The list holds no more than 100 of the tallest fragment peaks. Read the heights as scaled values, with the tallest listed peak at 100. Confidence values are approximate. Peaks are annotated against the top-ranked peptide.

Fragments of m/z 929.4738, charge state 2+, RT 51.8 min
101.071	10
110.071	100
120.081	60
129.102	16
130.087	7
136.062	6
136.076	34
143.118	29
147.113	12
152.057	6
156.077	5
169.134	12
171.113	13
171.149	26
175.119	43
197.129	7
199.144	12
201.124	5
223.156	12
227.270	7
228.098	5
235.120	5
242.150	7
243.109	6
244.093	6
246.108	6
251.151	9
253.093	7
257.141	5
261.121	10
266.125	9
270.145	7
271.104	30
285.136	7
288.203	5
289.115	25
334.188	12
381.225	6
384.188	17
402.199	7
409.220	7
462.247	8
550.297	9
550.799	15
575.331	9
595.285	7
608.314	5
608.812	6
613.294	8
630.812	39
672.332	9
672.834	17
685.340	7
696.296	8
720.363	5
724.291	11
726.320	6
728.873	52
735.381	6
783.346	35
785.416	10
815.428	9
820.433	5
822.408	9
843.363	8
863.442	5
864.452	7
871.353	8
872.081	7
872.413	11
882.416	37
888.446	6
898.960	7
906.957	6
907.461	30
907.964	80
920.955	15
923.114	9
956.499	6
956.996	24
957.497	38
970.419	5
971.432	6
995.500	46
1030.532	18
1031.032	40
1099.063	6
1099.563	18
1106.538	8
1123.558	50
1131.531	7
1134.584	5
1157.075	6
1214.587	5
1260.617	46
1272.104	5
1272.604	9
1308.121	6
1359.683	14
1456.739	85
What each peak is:
175.119  y1
409.220  y3
595.285  y5
726.320  y6
783.346  y7
882.416  y8
995.500  y9
1123.558  y10
1260.617  y11
630.812  y11 2+
1359.683  y12
1456.739  y13
728.873  y13 2+
785.416  y14 2+
864.452  y16 2+
289.115  b3
402.199  b4
735.381  b7
863.442  b8
1106.538  y10-NH3
720.363  y13-NH3 2+
271.104  b3-H2O
384.188  b4-H2O
261.121  a3
920.955  precursor-NH3 2+
169.134  internal PV-CO
197.129  internal PV
242.150  internal QI
266.125  internal HQ
334.188  internal PVH
462.247  internal PVHQ
575.331  internal PVHQI
101.071  immonium Q
110.071  immonium H
136.076  immonium Y
Interpretation: (+43.01)-SGTLPVHQIVGMGEAYR (0.80)

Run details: The protease used was trypsin. Acquired with HCD fragmentation.